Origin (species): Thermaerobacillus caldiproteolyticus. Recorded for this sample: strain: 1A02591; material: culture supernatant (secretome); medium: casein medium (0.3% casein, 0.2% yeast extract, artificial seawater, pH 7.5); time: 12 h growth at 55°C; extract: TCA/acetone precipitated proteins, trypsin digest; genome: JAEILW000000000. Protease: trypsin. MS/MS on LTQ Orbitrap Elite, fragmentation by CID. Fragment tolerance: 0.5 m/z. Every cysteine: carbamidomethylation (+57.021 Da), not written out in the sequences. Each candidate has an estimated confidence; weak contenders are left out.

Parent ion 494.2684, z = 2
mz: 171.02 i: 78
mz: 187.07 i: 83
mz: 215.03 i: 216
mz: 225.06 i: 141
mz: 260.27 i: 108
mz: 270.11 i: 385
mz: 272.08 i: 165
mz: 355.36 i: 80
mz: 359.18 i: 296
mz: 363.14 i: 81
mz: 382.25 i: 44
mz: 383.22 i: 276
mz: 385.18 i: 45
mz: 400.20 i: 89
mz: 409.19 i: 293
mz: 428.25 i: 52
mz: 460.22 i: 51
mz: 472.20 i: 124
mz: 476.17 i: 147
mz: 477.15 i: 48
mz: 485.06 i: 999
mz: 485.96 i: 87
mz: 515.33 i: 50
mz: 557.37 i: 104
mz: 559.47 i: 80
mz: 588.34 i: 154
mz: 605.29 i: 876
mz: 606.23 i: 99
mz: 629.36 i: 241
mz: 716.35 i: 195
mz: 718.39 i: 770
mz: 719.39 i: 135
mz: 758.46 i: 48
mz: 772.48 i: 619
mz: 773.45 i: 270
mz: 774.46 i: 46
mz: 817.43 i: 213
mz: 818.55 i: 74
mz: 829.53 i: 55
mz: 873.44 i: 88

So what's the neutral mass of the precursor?
The m/z less the proton mass (1.00728), all multiplied by 2, is 986.522 Da.

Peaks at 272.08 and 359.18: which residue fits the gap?
The two peaks differ by 87.10; this matches serine (S), residue mass 87.03.

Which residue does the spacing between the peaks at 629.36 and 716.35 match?
Gap 86.99: serine (S), residue mass 87.03.

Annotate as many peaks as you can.
- 272.08: y2 +PR
- 359.18: y3 +S
- 605.29: y5 +DM
- 718.39: y6 +L
- 817.43: y7 +V
- 409.19: y7++
- 171.02: b2 +GL
- 270.11: b3 +V
- 383.22: b4 +L
- 629.36: b6 +DM
- 716.35: b7 +S
- 472.20: y4-H2O
- 400.20: y7-H2O++
- 485.06: parent-H2O++
- 606.23: y5 isotope
- 719.39: y6 isotope
- 818.55: y7 isotope

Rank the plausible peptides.
1) GLVLDMSPR - 99%

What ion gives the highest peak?
The peak at m/z 485.06 belongs to parent-H2O++, i.e. the whole peptide after loss of water.

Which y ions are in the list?
y2, y3, y5, y6 and y7.

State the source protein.
DNA-directed RNA polymerase subunit beta' (rpoC, A0A7V9Z9X7), residues 115 to 123.

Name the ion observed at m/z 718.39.
m/z 718.39 is y6: the last 6 residues (LDMSPR), charge 1+.